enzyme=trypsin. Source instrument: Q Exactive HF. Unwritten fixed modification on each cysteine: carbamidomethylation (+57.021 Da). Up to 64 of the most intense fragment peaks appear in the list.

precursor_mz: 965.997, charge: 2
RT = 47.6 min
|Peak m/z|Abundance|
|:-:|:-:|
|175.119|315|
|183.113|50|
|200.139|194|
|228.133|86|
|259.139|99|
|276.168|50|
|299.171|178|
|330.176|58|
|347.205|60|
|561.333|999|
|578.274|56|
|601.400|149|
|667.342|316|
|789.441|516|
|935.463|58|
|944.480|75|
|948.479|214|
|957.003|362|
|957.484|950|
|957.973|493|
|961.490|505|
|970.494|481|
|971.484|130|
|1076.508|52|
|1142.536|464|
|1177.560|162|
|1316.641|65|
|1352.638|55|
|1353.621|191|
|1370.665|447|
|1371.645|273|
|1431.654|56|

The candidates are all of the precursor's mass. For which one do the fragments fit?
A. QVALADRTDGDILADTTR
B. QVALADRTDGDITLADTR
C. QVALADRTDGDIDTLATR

C, that is, QVALADRTDGDIDTLATR. Looking at matched b and y ions, we get 11 for A, 11 for B and 14 for C.

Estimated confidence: 0.99
Peak labels:
175.119 → y1
200.139 → a2
228.133 → b2
259.139 → y2-NH3
276.168 → y2
299.171 → b3
330.176 → y3-NH3
347.205 → y3
561.333 → y5
667.342 → y12^2+
789.441 → y7
944.480 → y9-NH3
957.003 → p-H2O^2+
957.484 → p-NH3^2+
961.490 → y9
970.494 → b9
1076.508 → y10
1142.536 → b11
1177.560 → y11
1316.641 → y12-NH3
1352.638 → b13-H2O
1353.621 → b13-NH3
1370.665 → b13
1431.654 → y13-NH3